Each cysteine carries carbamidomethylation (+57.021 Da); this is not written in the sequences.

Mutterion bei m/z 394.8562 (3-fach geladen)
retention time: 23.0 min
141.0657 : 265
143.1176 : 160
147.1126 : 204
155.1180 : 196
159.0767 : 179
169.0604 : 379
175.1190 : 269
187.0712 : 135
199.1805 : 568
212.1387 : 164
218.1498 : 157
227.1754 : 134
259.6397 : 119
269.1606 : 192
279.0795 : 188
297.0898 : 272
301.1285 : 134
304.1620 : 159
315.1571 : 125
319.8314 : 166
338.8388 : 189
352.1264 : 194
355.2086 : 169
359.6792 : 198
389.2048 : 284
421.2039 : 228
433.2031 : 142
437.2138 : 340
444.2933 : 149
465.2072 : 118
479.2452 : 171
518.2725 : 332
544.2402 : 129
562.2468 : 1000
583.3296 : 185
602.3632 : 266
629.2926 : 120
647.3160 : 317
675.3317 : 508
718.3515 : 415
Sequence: FANDKAMSGNK
Confidence: 55%
Runners-up: none in contention
Observed mass: 1181.547 Da
Peak labels: y1 at 147.1126, b6 at 647.3160, b8^2 at 433.2031, y7-NH3 at 718.3515, y7-NH3^2 at 359.6792, b6-H2O at 629.2926, b6-H2O^2 at 315.1571

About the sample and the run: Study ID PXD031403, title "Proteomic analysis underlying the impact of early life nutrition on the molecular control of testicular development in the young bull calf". Sample species: Bos taurus. The sample: material: testes parenchyma. Protease: trypsin. MS2 spectra: HCD, acquired on Q Exactive.